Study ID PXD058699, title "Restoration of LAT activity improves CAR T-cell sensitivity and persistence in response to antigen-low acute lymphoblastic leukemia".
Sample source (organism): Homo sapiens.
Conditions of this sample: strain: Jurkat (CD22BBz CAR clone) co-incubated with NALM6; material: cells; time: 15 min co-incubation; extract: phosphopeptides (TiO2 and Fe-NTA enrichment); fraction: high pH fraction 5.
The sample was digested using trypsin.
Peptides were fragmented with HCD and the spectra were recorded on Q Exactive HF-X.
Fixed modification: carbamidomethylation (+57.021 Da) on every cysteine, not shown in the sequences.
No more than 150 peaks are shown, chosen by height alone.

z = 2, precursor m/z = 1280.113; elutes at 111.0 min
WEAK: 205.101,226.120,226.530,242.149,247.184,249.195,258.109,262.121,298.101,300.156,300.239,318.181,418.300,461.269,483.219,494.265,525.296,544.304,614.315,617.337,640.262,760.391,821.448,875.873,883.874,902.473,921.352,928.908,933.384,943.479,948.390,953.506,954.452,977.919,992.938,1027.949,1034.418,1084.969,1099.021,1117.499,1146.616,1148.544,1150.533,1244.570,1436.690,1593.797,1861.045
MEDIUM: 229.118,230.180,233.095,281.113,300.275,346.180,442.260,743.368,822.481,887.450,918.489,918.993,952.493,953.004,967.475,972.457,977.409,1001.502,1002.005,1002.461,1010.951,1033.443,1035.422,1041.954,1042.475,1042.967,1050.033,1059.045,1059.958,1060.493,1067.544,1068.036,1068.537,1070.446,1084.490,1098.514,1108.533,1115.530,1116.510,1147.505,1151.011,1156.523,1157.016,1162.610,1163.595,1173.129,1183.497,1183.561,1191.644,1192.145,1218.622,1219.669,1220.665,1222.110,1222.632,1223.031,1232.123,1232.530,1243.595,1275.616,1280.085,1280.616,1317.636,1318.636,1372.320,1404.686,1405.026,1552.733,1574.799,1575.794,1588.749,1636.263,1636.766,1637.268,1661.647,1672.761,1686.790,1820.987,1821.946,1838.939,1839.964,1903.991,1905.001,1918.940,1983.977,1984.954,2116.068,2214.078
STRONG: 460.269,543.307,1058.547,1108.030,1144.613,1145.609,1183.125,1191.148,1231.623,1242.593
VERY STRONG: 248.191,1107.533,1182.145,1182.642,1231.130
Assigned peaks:
248.191	y2 +PK[+4.0251]
460.269	y4 +PD
887.450	y8
1317.636	y12
967.475	y17²⁺
1107.533	y19²⁺ +IS[+79.9663]
233.095	b2 +TM
346.180	b3 +I
1242.593	b10
1672.761	b14
1918.940	b17 +GGK[+4.0251]
1156.523	b20²⁺ +T[+79.9663]PD
230.180	y2-H2O
442.260	y4-H2O
543.307	y5-H3PO4
1219.669	y12-H3PO4
918.489	y17-H3PO4²⁺
1042.475	y18-NH3²⁺
2116.068	y19-H3PO4
1058.547	y19-H3PO4²⁺
1098.514	y19-H2O²⁺
1144.613	b10-H3PO4
1574.799	b14-H3PO4
1001.502	b18-H3PO4²⁺
1041.954	b18-NH3²⁺
1050.033	b19-H3PO4²⁺
1147.505	b20-H2O²⁺
205.101	a2
318.181	a3
1231.130	precursor-H3PO4²⁺
229.118	LD internal
617.337	PER[+6.0201]LD internal
249.195	y2 iso1
461.269	y4 iso1
918.993	y17-H3PO4²⁺ iso1
1002.005	b18-H3PO4²⁺ iso1
1042.967	y18-NH3²⁺ iso1
1059.045	y19-H3PO4²⁺ iso1
1099.021	y19-H2O²⁺ iso1
1108.030	y19²⁺ iso1
1108.533	y19²⁺ iso2
1145.609	b10-H3PO4 iso1
1146.616	b10-H3PO4 iso2
1157.016	b20²⁺ iso1
1220.665	y12-H3PO4 iso1
1231.623	precursor-H3PO4²⁺ iso1
1232.123	precursor-H3PO4²⁺ iso2
1243.595	b10 iso1
1318.636	y12 iso1
1575.794	b14-H3PO4 iso1
Proposed sequence: TMIIS[+79.9663]PER[+6.0201]LDPFADGGK[+4.0251]T[+79.9663]PDPK[+4.0251]
ID confidence: 0.70
Alternative assignments: T[+79.9663]MIISPER[+6.0201]LDPFADGGK[+4.0251]T[+79.9663]PDPK[+4.0251], probability 0.20
The site of the modification is ambiguous.
Species: Homo sapiens; Observed mass: 2558.211 Da